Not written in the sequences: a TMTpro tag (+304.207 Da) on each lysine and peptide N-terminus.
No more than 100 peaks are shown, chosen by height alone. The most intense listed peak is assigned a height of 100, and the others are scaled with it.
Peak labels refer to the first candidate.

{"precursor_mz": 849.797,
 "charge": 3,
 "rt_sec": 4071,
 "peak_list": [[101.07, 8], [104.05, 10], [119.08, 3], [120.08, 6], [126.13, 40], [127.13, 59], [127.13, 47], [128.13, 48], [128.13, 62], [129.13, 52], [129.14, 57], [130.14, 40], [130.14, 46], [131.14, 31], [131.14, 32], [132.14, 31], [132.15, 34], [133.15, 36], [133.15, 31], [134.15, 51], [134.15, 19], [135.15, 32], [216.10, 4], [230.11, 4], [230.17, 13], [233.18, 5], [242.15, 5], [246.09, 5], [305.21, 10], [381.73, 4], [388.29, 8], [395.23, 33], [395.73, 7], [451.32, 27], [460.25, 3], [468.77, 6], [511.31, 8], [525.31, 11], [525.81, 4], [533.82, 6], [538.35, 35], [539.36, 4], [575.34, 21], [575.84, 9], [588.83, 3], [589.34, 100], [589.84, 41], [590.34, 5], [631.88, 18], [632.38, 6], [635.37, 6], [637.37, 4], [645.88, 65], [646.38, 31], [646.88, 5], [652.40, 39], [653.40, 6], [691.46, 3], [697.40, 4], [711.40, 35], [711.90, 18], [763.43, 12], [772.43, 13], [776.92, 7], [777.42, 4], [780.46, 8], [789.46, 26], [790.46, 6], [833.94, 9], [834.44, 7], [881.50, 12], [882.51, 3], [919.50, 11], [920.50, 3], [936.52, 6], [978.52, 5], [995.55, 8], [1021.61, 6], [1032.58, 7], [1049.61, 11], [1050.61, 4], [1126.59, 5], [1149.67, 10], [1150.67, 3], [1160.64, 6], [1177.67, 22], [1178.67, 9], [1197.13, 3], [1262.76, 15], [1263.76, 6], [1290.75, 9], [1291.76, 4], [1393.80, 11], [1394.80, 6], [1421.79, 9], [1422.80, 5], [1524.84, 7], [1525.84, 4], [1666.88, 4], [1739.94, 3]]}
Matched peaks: 451.32 -> y1 +K; 538.35 -> y2 +S; 652.40 -> y3 +N; 780.46 -> y4 +Q; 881.50 -> y5 +T; 995.55 -> y6 +N; 1126.59 -> y7 +M; 789.46 -> b4; 395.23 -> b4++; 936.52 -> b5 +F; 468.77 -> b5++; 1049.61 -> b6 +L; 525.31 -> b6++; 1177.67 -> b7 +Q; 589.34 -> b7++; 1290.75 -> b8 +L; 645.88 -> b8++; 1421.79 -> b9 +M; 711.40 -> b9++; 776.92 -> b10++ +M; 1666.88 -> b11 +N; 833.94 -> b11++; 635.37 -> y3-NH3; 763.43 -> y4-NH3; 381.73 -> y4-H2O++; 978.52 -> y6-NH3; 772.43 -> b4-NH3; 919.50 -> b5-NH3; 460.25 -> b5-NH3++; 1032.58 -> b6-NH3; 1160.64 -> b7-NH3; 637.37 -> b8-NH3++; 1021.61 -> a6; 1149.67 -> a7; 1262.76 -> a8; 1393.80 -> a9; 216.10 -> internal NT; 230.11 -> internal TQ; 242.15 -> internal LQ; 246.09 -> internal MN; 101.07 -> Imm-Q; 104.05 -> Imm-M; 120.08 -> Imm-F; 305.21 -> intact tag; 126.13 -> reporter; 127.13 -> reporter; 127.13 -> reporter; 128.13 -> reporter; 128.13 -> reporter; 129.13 -> reporter; 129.14 -> reporter; 130.14 -> reporter; 130.14 -> reporter; 131.14 -> reporter; 131.14 -> reporter; 132.14 -> reporter; 132.15 -> reporter; 133.15 -> reporter; 133.15 -> reporter; 134.15 -> reporter; 134.15 -> reporter; 135.15 -> reporter; 395.73 -> b4++ isotope; 525.81 -> b6++ isotope; 539.36 -> y2 isotope; 589.84 -> b7++ isotope; 590.34 -> b7++ 2nd isotope; 646.38 -> b8++ isotope; 646.88 -> b8++ 2nd isotope; 653.40 -> y3 isotope; 711.90 -> b9++ isotope; 777.42 -> b10++ isotope; 790.46 -> b4 isotope; 834.44 -> b11++ isotope; 882.51 -> y5 isotope; 920.50 -> b5-NH3 isotope; 1050.61 -> b6 isotope; 1150.67 -> a7 isotope; 1178.67 -> b7 isotope; 1263.76 -> a8 isotope; 1291.76 -> b8 isotope; 1394.80 -> a9 isotope; 1422.80 -> b9 isotope
Assignment: NRVDFLQLMMNTQNSK
Chance of being right: 99%
Modifications: only the fixed ones | Formula: C97[13C]14H185N27[15N]4O32S2 | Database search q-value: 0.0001 | Observed mass: 2546.369 Da | Residues whose order the peaks leave open: N1-D4

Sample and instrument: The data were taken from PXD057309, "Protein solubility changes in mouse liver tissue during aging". The sample is from Mus musculus. Sample conditions: run type: fraction series; material: liver; fraction: 15. For digestion, trypsin was used. MS instrument: Orbitrap Exploris 480 | fragmentation: HCD.